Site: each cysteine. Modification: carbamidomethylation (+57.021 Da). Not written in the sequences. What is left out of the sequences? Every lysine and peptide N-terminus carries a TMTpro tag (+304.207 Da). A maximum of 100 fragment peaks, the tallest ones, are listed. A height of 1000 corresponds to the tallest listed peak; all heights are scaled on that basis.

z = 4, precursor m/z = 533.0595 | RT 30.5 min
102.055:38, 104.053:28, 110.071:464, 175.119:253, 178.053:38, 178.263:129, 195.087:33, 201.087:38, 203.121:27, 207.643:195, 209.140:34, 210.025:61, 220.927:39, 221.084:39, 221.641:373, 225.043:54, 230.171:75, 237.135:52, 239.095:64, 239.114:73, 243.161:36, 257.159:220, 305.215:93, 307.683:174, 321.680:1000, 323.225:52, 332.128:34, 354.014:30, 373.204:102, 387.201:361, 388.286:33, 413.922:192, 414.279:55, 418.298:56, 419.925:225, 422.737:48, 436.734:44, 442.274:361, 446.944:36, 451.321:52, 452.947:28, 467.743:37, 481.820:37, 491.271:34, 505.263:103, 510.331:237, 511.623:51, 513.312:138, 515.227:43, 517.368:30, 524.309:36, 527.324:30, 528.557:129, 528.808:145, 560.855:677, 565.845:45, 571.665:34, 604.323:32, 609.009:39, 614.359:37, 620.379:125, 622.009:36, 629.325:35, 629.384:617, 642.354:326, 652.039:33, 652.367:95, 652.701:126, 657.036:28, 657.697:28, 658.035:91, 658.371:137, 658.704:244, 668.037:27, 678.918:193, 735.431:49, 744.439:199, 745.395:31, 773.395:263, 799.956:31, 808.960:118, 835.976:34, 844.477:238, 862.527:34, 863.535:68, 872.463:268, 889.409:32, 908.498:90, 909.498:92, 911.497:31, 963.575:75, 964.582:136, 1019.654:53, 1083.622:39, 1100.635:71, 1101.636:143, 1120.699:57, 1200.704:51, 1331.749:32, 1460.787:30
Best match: HAEMVHTGLKLER (confident)
Mods: only the fixed ones | Calculated mass: 2128.2072 Da | Precursor error: +0.8 ppm | Bonds covered: 10 of 12 | Protein match: Adenylyl cyclase-associated protein 1 (Cap1, P40124) | Taxon: Mus musculus | Precursor neutral mass: 2128.209 Da | Order not fixed by the main ion series: L9-K10, L11-E12
Annotation:
175.119 y1
481.820 y5++
1019.654 y6
510.331 y6++
1120.699 y7
560.855 y7++
629.384 y8++
419.925 y8+++
678.918 y9++
452.947 y9+++
744.439 y10++
808.960 y11++
844.477 y12++
442.274 b1
221.641 b1++
513.312 b2
257.159 b2++
642.354 b3
321.680 b3++
773.395 b4
387.201 b4++
872.463 b5
436.734 b5++
505.263 b6++
571.665 b10+++
652.367 b12+++
620.379 y8-H2O++
735.431 y10-H2O++
799.956 y11-H2O++
414.279 a1
614.359 a3
745.395 a4
528.557 precursor-H2O++++
528.808 precursor-NH3++++
201.087 int. AE
209.140 int. VH-CO
237.135 int. VH
239.114 int. HT
332.128 int. AEM
102.055 immonium E
104.053 immonium M
110.071 immonium H
305.215 tag ion
652.701 b12+++ M+1

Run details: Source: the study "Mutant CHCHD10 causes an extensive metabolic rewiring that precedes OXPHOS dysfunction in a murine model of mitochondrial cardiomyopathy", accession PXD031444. organism=Mus musculus. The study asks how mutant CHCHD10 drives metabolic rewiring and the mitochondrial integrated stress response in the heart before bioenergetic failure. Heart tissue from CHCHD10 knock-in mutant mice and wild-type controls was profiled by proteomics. Sample conditions: material: heart. The proteins underwent trypsin digestion. Spectra from Orbitrap Fusion Lumos, fragmentation method HCD.